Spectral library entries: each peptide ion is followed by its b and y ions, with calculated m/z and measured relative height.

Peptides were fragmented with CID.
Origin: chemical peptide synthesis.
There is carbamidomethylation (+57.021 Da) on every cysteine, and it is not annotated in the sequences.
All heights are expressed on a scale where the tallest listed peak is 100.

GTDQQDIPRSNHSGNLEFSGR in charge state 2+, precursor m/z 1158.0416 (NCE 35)
[466.241 6] (y4+) / [595.283 1] (y5+) / [708.367 2] (y6+) / [758.332 2] (b7+) / [779.379 13] (y14++) / [835.922 100] (y15++) / [879.432 3] (y8+) / [893.435 3] (y16++)
[966.464 3] (y9+) / [1011.485 2] (b9+) / [1021.494 45] (y18++) / [1070.986 2] (b20++) / [1079.007 4] (y19++) / [1103.523 4] (y10+) / [1212.560 2] (b11+) / [1304.598 4] (y12+)
[1349.619 1] (b12+) / [1849.842 3] (b17+)

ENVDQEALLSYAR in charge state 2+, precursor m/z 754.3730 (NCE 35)
[244.093 3] (b2+) / [246.156 5] (y2+) / [343.161 4] (b3+) / [409.219 26] (y3+) / [458.188 2] (b4+) / [496.251 100] (y4+) / [525.783 1] (y9++) / [583.296 1] (y10++)
[586.247 4] (b5+) / [609.336 54] (y5+) / [632.830 3] (y11++) / [689.852 1] (y12++) / [715.289 7] (b6+) / [722.420 33] (y6+) / [786.326 6] (b7+) / [793.457 39] (y7+)
[899.411 14] (b8+) / [922.499 27] (y8+) / [1012.495 27] (b9+) / [1050.558 14] (y9+) / [1099.527 8] (b10+) / [1165.585 25] (y10+) / [1262.590 1] (b11+) / [1264.653 7] (y11+)
[1333.627 3] (b12+)

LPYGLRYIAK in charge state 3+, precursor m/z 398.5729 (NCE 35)
[211.144 2] (b2+) / [410.756 3] (y7++) / [492.287 24] (y8++) / [524.303 2] (b9++) / [540.814 100] (y9++)

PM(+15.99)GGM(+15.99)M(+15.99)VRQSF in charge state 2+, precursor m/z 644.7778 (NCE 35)
[245.095 38] (b2+) / [253.118 5] (y2+) / [302.117 9] (b3+) / [359.138 4] (b4+) / [381.177 8] (y3+) / [392.195 2] (y6++) / [454.693 21] (b8++) / [494.223 2] (y8++)
[506.174 11] (b5+) / [518.722 43] (b9++) / [522.734 18] (y9++) / [537.278 92] (y4+) / [562.238 75] (b10++) / [596.251 45] (y10++) / [636.346 60] (y5+) / [653.209 2] (b6+)
[752.278 27] (b7+) / [783.382 14] (y6+) / [908.379 12] (b8+) / [930.417 8] (y7+) / [987.439 12] (y8+) / [1036.437 3] (b9+) / [1044.460 100] (y9+) / [1191.495 7] (y10+)

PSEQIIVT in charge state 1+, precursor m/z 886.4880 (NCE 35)
[314.135 3] (b3+) / [442.193 16] (b4+) / [555.277 37] (b5+) / [668.361 63] (b6+) / [767.430 100] (b7+)

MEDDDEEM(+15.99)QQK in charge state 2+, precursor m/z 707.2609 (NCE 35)
[261.090 22] (b2+) / [275.171 26] (y2+) / [376.117 13] (b3+) / [403.230 48] (y3+) / [404.679 9] (y6++) / [491.144 13] (b4+) / [550.265 48] (y4+) / [577.219 22] (y9++)
[606.171 43] (b5+) / [641.741 13] (y10++) / [679.308 78] (y5+) / [735.214 13] (b6+) / [808.351 57] (y6+) / [864.256 17] (b7+) / [923.378 26] (y7+) / [1011.292 48] (b8+)
[1038.404 13] (y8+) / [1139.350 35] (b9+) / [1153.431 100] (y9+) / [1267.409 39] (b10+) / [1282.474 9] (y10+)

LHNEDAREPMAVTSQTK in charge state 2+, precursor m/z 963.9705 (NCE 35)
[365.193 8] (b3+) / [463.251 17] (y4+) / [481.752 5] (y9++) / [483.225 3] (b8++) / [494.236 8] (b4+) / [546.274 9] (y10++) / [564.299 61] (y5+) / [597.272 3] (b10++)
[609.263 55] (b5+) / [624.324 5] (y11++) / [632.791 14] (b11++) / [659.843 11] (y12++) / [663.367 14] (y6+) / [680.300 8] (b6+) / [682.325 31] (b12++) / [717.356 5] (y13++)
[732.849 16] (b13++) / [734.404 23] (y7+) / [776.365 5] (b14++) / [781.878 9] (y14++) / [836.401 33] (b7+) / [838.899 55] (y15++) / [840.394 31] (b15++) / [865.445 6] (y8+)
[890.918 52] (b16++) / [907.429 39] (y16++) / [1091.540 16] (y10+) / [1193.537 34] (b10+) / [1247.641 14] (y11+) / [1264.574 41] (b11+) / [1318.678 100] (y12+) / [1363.642 95] (b12+)
[1433.705 16] (y13+) / [1464.690 20] (b13+) / [1551.722 14] (b14+) / [1562.748 6] (y14+) / [1676.791 11] (y15+) / [1679.781 8] (b15+)

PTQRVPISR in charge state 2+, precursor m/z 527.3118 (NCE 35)
[175.119 31] (y1+) / [199.108 6] (b2+) / [262.151 6] (y2+) / [340.198 12] (b6++) / [364.232 6] (y6++) / [396.740 12] (b7++) / [428.262 25] (y7++) / [440.256 6] (b8++)
[472.288 100] (y4+) / [478.785 25] (y8++) / [483.267 75] (b4+) / [571.356 56] (y5+) / [582.336 44] (b5+) / [792.473 50] (b7+) / [879.505 56] (b8+)

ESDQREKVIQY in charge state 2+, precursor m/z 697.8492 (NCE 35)
[310.140 15] (y2+) / [325.697 2] (y5++) / [332.109 1] (b3+) / [373.159 1] (b6++) / [423.224 12] (y3+) / [437.207 1] (b7++) / [460.167 3] (b4+) / [468.269 7] (y7++)
[486.741 8] (b8++) / [522.292 4] (y4+) / [532.298 100] (y8++) / [543.283 11] (b9++) / [589.812 28] (y9++) / [607.312 54] (b10++) / [616.269 41] (b5+) / [633.328 39] (y10++)
[650.387 11] (y5+) / [745.311 16] (b6+) / [779.430 3] (y6+) / [873.406 28] (b7+) / [935.531 4] (y7+) / [972.474 48] (b8+) / [1063.589 2] (y8+) / [1085.559 92] (b9+)
[1178.616 1] (y9+) / [1213.617 1] (b10+)